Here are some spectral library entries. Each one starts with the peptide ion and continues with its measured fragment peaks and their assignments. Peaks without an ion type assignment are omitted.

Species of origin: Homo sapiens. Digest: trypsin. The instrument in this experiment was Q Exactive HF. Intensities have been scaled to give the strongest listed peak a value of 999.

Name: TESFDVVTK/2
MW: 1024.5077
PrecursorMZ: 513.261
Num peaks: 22
120.081 151 F immonium
147.113 158 y1
187.108 51 int(DV-CO)
201.123 37 int(VT)
203.102 999 a2
207.113 59 int(SF-CO)
215.103 41 int(DV)
231.097 337 b2
235.110 35 int(SF)
248.160 283 y2
300.192 28 int(VVT)
314.172 32 int(DVV)
318.129 29 b3
347.228 173 y3
350.134 266 int(SFD)
362.172 42 int(FDV)
446.296 135 y4
449.203 194 int(SFDV)
561.318 112 y5
708.391 102 y6
795.424 474 y7
924.462 45 y8
ID confidence: confident

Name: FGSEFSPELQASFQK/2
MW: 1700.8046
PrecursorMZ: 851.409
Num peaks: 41
120.081 940 F immonium
145.061 82 int(GS)
147.113 144 y1
177.102 77 a2
185.093 58 int(SP)
189.088 82 int(SE-CO)
205.097 403 b2
207.113 63 int(FS-CO)
217.081 276 int(SE)
227.102 140 int(PE)
235.108 118 int(FS)
249.123 63 int(EF-CO)
258.145 124 y2-NH3
275.171 105 y2
276.135 76 int(FQ)
277.116 93 int(EF)
292.129 310 b3
340.187 116 int(PEL)
346.139 147 int(SEF-H2O)
364.149 106 int(SEF)
393.176 141 a4
403.161 227 b4-H2O
421.173 212 b4
422.241 140 y3
468.245 143 int(PELQ)
509.273 237 y4
524.275 72 y9^2
524.778 87 y9^2 13C
539.284 83 int(PELQA)
550.232 58 b5-H2O
580.311 331 y5
626.312 121 int(PELQAS)
637.268 82 b6-H2O
691.348 111 y6-NH3
708.367 154 y6
821.451 174 y7
950.495 67 y8
1030.527 97 y9-NH3
1047.547 999 y9
1134.579 474 y10
1281.648 203 y11
ID confidence: confident

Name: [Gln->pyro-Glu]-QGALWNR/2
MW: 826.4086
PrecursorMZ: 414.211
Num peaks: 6
159.091 284 W immonium
175.119 270 y1
289.162 511 y2
475.240 999 y3
539.261 61 b5
588.328 103 y4
ID confidence: fairly confident

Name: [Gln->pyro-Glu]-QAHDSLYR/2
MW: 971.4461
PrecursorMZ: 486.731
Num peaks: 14
110.071 878 H immonium
136.076 108 Y immonium
155.081 68 a2
175.119 999 y1
253.094 96 int(HD)
292.138 242 a3
320.135 227 b3
338.186 62 y2
395.695 350 y6^2
435.160 126 b4
477.727 80 precursor-H2O^2
522.192 96 b5
538.297 327 y4
653.325 600 y5
ID confidence: confident